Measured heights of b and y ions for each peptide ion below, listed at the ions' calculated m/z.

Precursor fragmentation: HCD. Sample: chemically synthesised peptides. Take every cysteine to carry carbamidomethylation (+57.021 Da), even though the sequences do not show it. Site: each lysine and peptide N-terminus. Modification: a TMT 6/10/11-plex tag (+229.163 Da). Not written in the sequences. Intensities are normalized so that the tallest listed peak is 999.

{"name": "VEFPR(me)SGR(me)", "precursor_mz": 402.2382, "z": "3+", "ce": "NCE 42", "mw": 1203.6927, "mz_array": [189.135,246.156,252.156,300.682,329.239,333.188,374.217,438.738,458.281,600.358,605.350,876.469], "intensity_array": [300,150,10,80,509,410,180,70,999,20,170,10], "ann": ["y1","y2","y4(2+)","y5(2+)","b1","y3","y6(2+)","y7(2+)","b2","y5","b3","y7"]}

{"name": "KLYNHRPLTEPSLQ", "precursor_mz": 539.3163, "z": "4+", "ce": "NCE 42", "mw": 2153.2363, "mz_array": [147.076,260.160,294.218,350.760,424.264,432.291,456.615,489.313,494.310,527.992,557.842,571.007,587.428,603.358,632.368,635.893,646.341,700.512,740.961,791.485,856.006,904.533,977.618,1114.677], "intensity_array": [999,120,160,146,53,80,27,107,40,93,93,413,107,253,53,80,27,27,27,40,200,27,27,27], "ann": ["y1","y2","b1(2+)","b2(2+)","b6(3+)","b3(2+)","b7(3+)","b4(2+)","b8(3+)","b9(3+)","b5(2+)","b10(3+)","b1","b11(3+)","b12(3+)","b6(2+)","y11(2+)","b2","b8(2+)","b9(2+)","b10(2+)","b11(2+)","b4","b5"]}

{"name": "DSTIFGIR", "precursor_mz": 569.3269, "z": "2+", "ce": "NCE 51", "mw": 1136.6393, "mz_array": [175.119,288.203,345.197,432.229,492.293,533.277,605.377,646.361,706.425,793.457,850.451], "intensity_array": [739,40,340,470,90,999,40,290,20,180,30], "ann": ["y1","y2","b1","b2","y4","b3","y5","b4","y6","y7","b6"]}

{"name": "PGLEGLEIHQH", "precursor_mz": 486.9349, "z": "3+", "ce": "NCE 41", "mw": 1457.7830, "mz_array": [156.077,211.101,267.643,284.135,384.244,421.194,497.328,534.278,626.371,663.321,683.393,796.477,833.426,925.519], "intensity_array": [200,100,40,170,999,250,719,70,270,50,480,60,10,60], "ann": ["y1","y3(2+)","y4(2+)","y2","b2","y3","b3","y4","b4","y5","b5","b6","y7","b7"]}

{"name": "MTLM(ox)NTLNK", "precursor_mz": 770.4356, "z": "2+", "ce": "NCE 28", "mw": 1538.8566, "mz_array": [361.211,376.276,462.258,490.319,575.342,603.403,704.450,722.378,818.493,836.421,937.468,965.529,1050.552,1078.613,1164.595,1179.661], "intensity_array": [999,951,738,738,725,511,500,321,690,166,166,226,238,178,250,297], "ann": ["b1","y1","b2","y2","b3","y3","y4","b4","y5","b5","b6","y6","b7","y7","b8","y8"]}

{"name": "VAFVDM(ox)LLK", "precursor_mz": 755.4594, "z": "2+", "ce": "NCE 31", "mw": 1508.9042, "mz_array": [329.239,376.276,400.276,489.360,547.344,646.413,749.479,761.440,864.506,963.575,1134.643,1181.680], "intensity_array": [829,470,460,150,450,390,509,999,190,160,320,440], "ann": ["b1","y1","b2","y2","b3","b4","y4","b5","y5","y6","b8","y8"]}

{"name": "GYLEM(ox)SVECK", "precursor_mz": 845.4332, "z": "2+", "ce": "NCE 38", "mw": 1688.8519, "mz_array": [287.192,376.276,450.255,536.306,563.339,665.349,692.382,764.417,839.417,851.449,926.449,998.485,1025.517,1154.560,1240.611], "intensity_array": [609,539,999,639,599,450,749,310,30,300,40,30,20,10,10], "ann": ["b1","y1","b2","y2","b3","y3","b4","y4","b5","y5","b6","y6","b7","b8","y8"]}

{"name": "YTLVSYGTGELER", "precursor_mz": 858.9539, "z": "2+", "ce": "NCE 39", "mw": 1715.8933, "mz_array": [175.119,393.234,417.246,494.281,603.310,607.365,704.357,706.434,761.379,793.466,924.442,1011.474,1110.543,1223.627,1300.662,1324.674,1542.789], "intensity_array": [999,519,310,539,160,500,80,370,170,260,100,430,190,80,90,280,90], "ann": ["y1","b1","y3","b2","y5","b3","y6","b4","y7","b5","y8","y9","y10","y11","b10","y12","b12"]}

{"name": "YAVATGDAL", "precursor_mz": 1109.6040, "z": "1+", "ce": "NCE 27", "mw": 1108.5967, "mz_array": [393.234,464.271,476.235,547.272,563.339,634.376,646.341,717.378,735.424,792.445,907.472,978.509], "intensity_array": [300,500,30,30,899,759,20,40,460,140,999,430], "ann": ["b1","b2","y5","y6","b3","b4","y7","y8","b5","b6","b7","b8"]}

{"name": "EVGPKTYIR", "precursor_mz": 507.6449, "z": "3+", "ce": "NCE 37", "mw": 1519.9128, "mz_array": [175.119,288.203,359.213,451.266,458.281,485.310,503.816,515.303,532.327,535.834,552.314,581.861,612.355,617.366,673.908,1063.646,1162.715], "intensity_array": [989,80,559,70,260,769,160,490,400,909,130,719,20,999,569,140,130], "ann": ["y1","y2","b1","y3","b2","b5(2+)","y6(2+)","b3","y7(2+)","b6(2+)","y4","y8(2+)","b4","b7(2+)","b8(2+)","y7","y8"]}